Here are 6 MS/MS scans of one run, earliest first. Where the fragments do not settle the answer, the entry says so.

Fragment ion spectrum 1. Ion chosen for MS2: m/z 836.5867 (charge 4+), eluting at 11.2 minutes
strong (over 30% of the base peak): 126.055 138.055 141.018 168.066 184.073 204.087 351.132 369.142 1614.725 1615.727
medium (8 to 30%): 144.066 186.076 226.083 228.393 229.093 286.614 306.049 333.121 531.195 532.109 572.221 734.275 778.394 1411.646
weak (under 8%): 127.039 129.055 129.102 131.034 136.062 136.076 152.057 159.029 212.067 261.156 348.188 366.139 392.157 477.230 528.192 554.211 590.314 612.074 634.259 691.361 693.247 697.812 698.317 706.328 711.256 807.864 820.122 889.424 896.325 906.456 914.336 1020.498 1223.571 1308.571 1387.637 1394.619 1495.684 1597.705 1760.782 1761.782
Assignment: NNYN[Glycan:HexNAc4Hex6Fuc1]QSTLESNK isolated at M+1 (highly likely, 90%)
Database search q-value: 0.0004
Explained peaks:
- 129.102: y1-H2O
- 136.076: immonium Y
- 138.055: HexNAc fragment
- 144.066: HexNAc fragment
- 168.066: HexNAc-2H2O
- 186.076: HexNAc-H2O
- 204.087: HexNAc
- 212.067: b2-NH3
- 229.093: b2
- 261.156: y2
- 348.188: y3
- 366.139: HexHexNAc
- 392.157: b3
- 477.230: y4
- 528.192: Hex2HexNAc
- 590.314: y5
- 634.259: b5
- 691.361: y6
- 706.328: Y0^2
- 778.394: y7
- 807.864: Y1^2
- 889.424: y8-NH3
- 906.456: y8
- 1020.498: y9
- 1411.646: Y0
- 1614.725: Y1
- 1615.727: Y1+i
- 1760.782: Y1+Fuc
- 1761.782: Y1+Fuc+i

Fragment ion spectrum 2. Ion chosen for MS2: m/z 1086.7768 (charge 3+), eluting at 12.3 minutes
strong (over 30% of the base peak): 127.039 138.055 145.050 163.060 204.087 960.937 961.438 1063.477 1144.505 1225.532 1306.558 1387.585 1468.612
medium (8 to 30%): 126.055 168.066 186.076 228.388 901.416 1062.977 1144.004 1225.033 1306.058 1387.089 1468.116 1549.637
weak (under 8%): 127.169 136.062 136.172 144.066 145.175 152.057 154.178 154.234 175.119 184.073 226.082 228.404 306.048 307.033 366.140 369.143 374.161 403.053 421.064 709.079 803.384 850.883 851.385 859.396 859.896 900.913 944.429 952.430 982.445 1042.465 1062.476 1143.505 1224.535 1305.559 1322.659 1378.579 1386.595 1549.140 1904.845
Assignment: GC[Carbamidomethyl]RPTN[Glycan:HexNAc2Hex7]ASAGPLC[Carbamidomethyl]SNR (highly likely, 90%)
Mass error: +0.5 ppm
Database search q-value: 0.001
Explained peaks:
- 138.055: HexNAc fragment
- 144.066: HexNAc fragment
- 168.066: HexNAc-2H2O
- 175.119: y1
- 186.076: HexNAc-H2O
- 204.087: HexNAc
- 366.140: HexHexNAc
- 374.161: b3
- 803.384: y7
- 859.396: Y0^2
- 944.429: y9-NH3
- 960.937: Y1^2
- 961.438: y9
- 1062.476: Y2^2
- 1143.505: Y3^2
- 1224.535: Y4^2
- 1305.559: Y5^2

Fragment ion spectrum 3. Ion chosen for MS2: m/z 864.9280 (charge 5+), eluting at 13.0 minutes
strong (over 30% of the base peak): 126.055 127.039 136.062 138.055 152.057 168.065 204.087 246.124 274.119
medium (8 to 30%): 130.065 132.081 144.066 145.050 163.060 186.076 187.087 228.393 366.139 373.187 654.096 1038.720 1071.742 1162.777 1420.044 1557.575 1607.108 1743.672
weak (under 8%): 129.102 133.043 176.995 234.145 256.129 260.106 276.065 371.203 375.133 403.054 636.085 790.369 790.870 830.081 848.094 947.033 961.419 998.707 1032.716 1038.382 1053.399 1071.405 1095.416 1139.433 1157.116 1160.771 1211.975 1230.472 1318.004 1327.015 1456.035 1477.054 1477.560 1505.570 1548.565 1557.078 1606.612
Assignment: unknown

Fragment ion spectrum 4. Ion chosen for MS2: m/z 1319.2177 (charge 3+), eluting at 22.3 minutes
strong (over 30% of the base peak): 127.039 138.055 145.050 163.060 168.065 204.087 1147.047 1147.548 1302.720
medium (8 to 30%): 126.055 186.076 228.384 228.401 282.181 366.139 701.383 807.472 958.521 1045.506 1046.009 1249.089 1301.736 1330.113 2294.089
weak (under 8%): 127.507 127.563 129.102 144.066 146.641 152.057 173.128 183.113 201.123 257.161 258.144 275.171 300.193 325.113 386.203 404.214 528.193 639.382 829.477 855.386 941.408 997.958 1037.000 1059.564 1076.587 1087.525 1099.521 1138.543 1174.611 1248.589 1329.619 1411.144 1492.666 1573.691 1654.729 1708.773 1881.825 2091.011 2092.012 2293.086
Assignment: VTVLGDGN[Glycan:HexNAc2Hex9]C[Carbamidomethyl]TDEKPTVEQK isolated at M+1 (highly likely, 90%)
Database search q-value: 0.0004
Explained peaks:
- 129.102: y1-H2O
- 138.055: HexNAc fragment
- 144.066: HexNAc fragment
- 168.065: HexNAc-2H2O
- 173.128: a2
- 183.113: b2-H2O
- 186.076: HexNAc-H2O
- 201.123: b2
- 204.087: HexNAc
- 257.161: y2-H2O
- 258.144: y2-NH3
- 275.171: y2
- 282.181: b3-H2O
- 300.193: b3
- 366.139: HexHexNAc
- 386.203: y3-H2O
- 404.214: y3
- 528.193: Hex2HexNAc
- 701.383: y6
- 829.477: y7
- 958.521: y8
- 1045.506: Y0^2
- 1046.009: Y0^2+i
- 1147.047: Y1^2
- 1147.548: Y1^2+i
- 1248.589: Y2^2
- 1249.089: Y2^2+i
- 1329.619: Y3^2
- 1330.113: Y3^2+i
- 2293.086: Y1
- 2294.089: Y1+i

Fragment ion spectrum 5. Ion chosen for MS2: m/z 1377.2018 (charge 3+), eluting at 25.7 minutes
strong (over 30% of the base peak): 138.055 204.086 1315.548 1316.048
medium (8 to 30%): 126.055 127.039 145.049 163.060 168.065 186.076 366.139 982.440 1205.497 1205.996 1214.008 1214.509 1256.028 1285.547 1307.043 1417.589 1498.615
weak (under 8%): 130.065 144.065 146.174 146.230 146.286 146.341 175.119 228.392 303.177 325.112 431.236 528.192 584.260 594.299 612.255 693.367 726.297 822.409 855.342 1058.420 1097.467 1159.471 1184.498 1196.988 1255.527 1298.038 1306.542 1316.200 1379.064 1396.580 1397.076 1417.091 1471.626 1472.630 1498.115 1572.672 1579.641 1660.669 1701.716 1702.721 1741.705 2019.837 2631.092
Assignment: VC[Carbamidomethyl]TNHN[Glycan:HexNAc2Hex8]ETWTSDC[Carbamidomethyl]EVYQQR (highly likely, 90%)
Mass error: +0.2 ppm
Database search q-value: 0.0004
Explained peaks:
- 138.055: HexNAc fragment
- 144.065: HexNAc fragment
- 168.065: HexNAc-2H2O
- 175.119: y1
- 186.076: HexNAc-H2O
- 204.086: HexNAc
- 303.177: y2
- 366.139: HexHexNAc
- 431.236: y3
- 528.192: Hex2HexNAc
- 584.260: a5
- 594.299: y4
- 612.255: b5
- 693.367: y5
- 726.297: b6
- 822.409: y6
- 855.342: b7
- 982.440: y7
- 1097.467: y8
- 1184.498: y9
- 1214.008: Y0^2
- 1214.509: Y0^2+i
- 1285.547: y10
- 1315.548: Y1^2
- 1316.048: Y1^2+i
- 1417.091: Y2^2
- 1417.589: Y2^2+i
- 1471.626: y11
- 1472.630: y11+i
- 1498.115: Y3^2
- 1572.672: y12
- 1701.716: y13
- 1702.721: y13+i

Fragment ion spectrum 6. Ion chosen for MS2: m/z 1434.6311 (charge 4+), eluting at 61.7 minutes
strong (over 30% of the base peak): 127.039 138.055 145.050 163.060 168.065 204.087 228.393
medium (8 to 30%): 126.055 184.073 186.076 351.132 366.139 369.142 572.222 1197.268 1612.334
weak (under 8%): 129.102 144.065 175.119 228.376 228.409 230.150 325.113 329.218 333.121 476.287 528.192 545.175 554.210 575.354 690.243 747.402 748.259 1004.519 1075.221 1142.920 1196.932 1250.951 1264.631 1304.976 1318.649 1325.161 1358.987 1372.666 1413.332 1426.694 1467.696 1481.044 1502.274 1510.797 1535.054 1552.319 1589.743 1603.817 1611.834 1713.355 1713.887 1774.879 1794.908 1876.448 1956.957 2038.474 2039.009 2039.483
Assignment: not identified

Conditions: Species listed for the study: Spodoptera frugiperda and Trichoplusia ni. Sample conditions: strain: Sf9; material: whole cell lysate; medium: IPL-41 medium without additives; time: 4 days; extract: tryptic glycopeptides, IP-HILIC enriched; fraction: IP-HILIC fraction 39. The protein sample was treated with trypsin for digestion. What were the spectra measured on? Orbitrap Exploris 480.